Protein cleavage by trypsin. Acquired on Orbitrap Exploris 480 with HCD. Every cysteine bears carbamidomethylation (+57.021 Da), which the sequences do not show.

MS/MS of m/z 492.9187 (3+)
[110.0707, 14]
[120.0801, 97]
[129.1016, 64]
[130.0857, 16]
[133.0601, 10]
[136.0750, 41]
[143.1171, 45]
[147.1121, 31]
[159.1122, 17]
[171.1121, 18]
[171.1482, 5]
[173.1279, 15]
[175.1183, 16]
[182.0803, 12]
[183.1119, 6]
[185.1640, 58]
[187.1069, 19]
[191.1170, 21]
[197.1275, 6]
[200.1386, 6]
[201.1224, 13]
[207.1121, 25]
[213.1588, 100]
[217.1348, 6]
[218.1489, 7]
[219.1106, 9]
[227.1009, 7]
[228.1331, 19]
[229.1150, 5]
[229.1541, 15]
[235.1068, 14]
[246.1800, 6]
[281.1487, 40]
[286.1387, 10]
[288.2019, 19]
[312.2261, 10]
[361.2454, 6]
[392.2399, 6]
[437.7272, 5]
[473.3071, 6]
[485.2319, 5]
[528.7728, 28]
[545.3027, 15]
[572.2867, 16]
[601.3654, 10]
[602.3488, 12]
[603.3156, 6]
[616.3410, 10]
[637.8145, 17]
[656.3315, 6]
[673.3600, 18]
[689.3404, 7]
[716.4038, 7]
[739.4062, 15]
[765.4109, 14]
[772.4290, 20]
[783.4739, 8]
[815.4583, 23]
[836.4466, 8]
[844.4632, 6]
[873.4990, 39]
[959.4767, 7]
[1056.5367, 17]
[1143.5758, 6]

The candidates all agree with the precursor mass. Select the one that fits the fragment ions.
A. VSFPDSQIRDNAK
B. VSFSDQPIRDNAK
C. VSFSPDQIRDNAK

C
Matched b and y ions per candidate: 9 for A, 10 for B and 12 for C.

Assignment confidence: near certain, 99%
Annotation: y1 +K at 147.1121, y2 +A at 218.1489, y5 +RDN at 603.3156, y6 +I at 716.4038, y7 +Q at 844.4632, y8 +D at 959.4767, y9 +P at 1056.5367, y9^2+ at 528.7728, y10 +S at 1143.5758, y10^2+ at 572.2867, y12^2+ +SF at 689.3404, b2 +VS at 187.1069, y1-H2O at 129.1016, y1-NH3 at 130.0857, y2-H2O at 200.1386, y2-NH3 at 201.1224, a2 at 159.1122, immonium F at 120.0801